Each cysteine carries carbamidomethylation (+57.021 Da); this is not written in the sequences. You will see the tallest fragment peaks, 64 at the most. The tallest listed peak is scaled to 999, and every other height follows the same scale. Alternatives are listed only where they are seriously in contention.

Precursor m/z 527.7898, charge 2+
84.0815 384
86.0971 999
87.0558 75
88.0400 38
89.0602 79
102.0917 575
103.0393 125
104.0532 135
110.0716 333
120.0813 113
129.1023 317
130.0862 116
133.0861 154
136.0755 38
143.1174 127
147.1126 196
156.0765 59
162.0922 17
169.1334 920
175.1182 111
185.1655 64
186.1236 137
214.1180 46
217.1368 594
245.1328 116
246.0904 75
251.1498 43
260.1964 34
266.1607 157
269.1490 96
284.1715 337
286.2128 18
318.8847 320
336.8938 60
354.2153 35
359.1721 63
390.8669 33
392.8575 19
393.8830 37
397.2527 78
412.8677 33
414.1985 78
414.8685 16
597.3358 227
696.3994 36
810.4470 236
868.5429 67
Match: LMNVAEIHK, probability 0.99
Calculated mass: 1053.5641 Da
Error: +0.9 ppm
Matched intensity: 60%
Backbone bonds with an ion: 6 of 8
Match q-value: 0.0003
Order not fixed by the main ion series: L1-M2, A5-E6
Fragment matches:
- 84.0815: imm. K-NH3
- 86.0971: imm. L/I
- 87.0558: imm. N
- 104.0532: imm. M
- 110.0716: imm. H
- 129.1023: y1-H2O
- 130.0862: y1-NH3
- 147.1126: y1
- 186.1236: int NV-CO
- 214.1180: int NV
- 217.1368: a2
- 245.1328: b2
- 246.0904: int MN
- 251.1498: int IH
- 266.1607: y2-H2O
- 284.1715: y2
- 359.1721: b3
- 397.2527: y3
- 414.1985: int NVAE
- 597.3358: y5
- 696.3994: y6
- 810.4470: y7

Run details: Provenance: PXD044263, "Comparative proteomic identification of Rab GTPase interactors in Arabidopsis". The sample comes from Arabidopsis thaliana. The sample: strain: Col-0; material: roots; treatment: naphthyl acetic acid; dose: 5 µM; time: 3 days after treatment (17 days growth); medium: 0.3x Murashige and Skoog, 1% sucrose, liquid; extract: anti-GFP co-immunoprecipitation of crosslinked microsomes. Cleavage enzyme: trypsin. Acquired on Q Exactive.